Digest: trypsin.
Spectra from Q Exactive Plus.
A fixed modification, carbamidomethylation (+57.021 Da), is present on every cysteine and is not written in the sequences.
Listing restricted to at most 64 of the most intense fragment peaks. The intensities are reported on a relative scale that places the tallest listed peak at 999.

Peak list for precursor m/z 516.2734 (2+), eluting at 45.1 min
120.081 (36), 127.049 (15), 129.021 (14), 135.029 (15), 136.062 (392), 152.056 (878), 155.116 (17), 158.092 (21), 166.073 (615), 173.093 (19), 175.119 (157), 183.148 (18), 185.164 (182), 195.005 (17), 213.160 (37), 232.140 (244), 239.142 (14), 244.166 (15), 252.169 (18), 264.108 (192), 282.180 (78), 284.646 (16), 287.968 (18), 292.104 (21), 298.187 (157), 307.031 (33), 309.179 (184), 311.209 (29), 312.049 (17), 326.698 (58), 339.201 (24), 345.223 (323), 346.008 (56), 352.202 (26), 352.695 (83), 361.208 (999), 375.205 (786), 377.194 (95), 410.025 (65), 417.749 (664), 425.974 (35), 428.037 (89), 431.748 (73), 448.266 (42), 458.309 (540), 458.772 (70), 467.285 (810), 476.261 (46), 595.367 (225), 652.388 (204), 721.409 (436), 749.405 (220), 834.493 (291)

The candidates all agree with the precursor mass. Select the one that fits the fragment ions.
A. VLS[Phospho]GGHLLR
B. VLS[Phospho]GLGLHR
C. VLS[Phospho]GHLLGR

C fits best. The matched b and y ions number 6 for A, 6 for B and 9 for C.

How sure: 99%
Ions assigned: 158.092 is y1-17; 175.119 is y1; 185.164 is a2; 213.160 is b2; 232.140 is y2; 282.180 is b3-98; 298.187 is y5^2; 326.698 is y6^2; 339.201 is b4-98; 345.223 is y3; 361.208 is y7-98^2; 417.749 is y8-98^2; 458.309 is y4; 467.285 is prec-98^2; 476.261 is b5-98; 595.367 is y5; 652.388 is y6; 721.409 is y7-98; 834.493 is y8-98